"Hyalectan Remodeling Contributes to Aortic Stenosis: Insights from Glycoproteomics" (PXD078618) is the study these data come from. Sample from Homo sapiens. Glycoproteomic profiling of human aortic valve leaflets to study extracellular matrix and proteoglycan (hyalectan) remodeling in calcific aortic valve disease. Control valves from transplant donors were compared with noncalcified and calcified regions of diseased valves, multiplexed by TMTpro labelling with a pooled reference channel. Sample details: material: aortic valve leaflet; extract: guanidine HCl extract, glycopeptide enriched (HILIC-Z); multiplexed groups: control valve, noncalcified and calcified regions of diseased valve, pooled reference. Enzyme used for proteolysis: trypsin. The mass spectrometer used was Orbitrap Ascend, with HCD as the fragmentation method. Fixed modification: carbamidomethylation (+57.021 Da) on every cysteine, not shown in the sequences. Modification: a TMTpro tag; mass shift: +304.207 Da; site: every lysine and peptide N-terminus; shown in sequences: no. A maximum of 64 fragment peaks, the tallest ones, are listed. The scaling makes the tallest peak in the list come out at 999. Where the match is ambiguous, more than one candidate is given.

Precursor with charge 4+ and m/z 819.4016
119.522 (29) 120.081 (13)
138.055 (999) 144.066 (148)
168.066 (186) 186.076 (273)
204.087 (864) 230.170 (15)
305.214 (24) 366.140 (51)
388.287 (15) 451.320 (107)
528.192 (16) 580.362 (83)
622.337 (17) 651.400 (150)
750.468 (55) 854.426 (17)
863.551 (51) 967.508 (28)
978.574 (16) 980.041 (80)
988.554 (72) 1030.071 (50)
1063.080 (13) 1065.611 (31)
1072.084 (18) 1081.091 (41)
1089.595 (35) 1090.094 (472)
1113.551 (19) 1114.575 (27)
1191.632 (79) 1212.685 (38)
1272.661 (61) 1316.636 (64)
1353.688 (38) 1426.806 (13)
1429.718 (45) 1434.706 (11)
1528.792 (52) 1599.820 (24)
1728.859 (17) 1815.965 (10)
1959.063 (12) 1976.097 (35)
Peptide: N[+1298.4760]MTLFSDLVAEK
Estimated confidence: 0.90
Runners-up: -
Theoretical neutral mass: 3273.5705 Da
Error: +2.1 ppm
Intensity explained: 86%
Cleavages seen: 9 of 11
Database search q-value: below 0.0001
Source protein: Collagen alpha-2(VI) chain (COL6A2, P12110)
Protein positions: 785-796
Protein's organism: Homo sapiens
Observed mass: 3273.577 Da
Marked peaks: Imm-F (120.081); oxonium HexNAc fragment (138.055); oxonium HexNAc fragment (144.066); oxonium HexNAc-2H2O (168.066); oxonium HexNAc-H2O (186.076); oxonium HexNAc (204.087); tag ion (305.214); oxonium HexHexNAc (366.140); y1 (451.320); oxonium Hex2HexNAc (528.192); y2 (580.362); y3 (651.400); y4 (750.468); y5 (863.551); y6 (978.574); Y0²⁺ (988.554); y7 (1065.611); Y1²⁺ (1090.094); b7 (1113.551); Y2²⁺ (1191.632); y8 (1212.685); Y3²⁺ (1272.661); Y4²⁺ (1353.688); y10 (1426.806); Y5²⁺ (1434.706); Y0 (1976.097)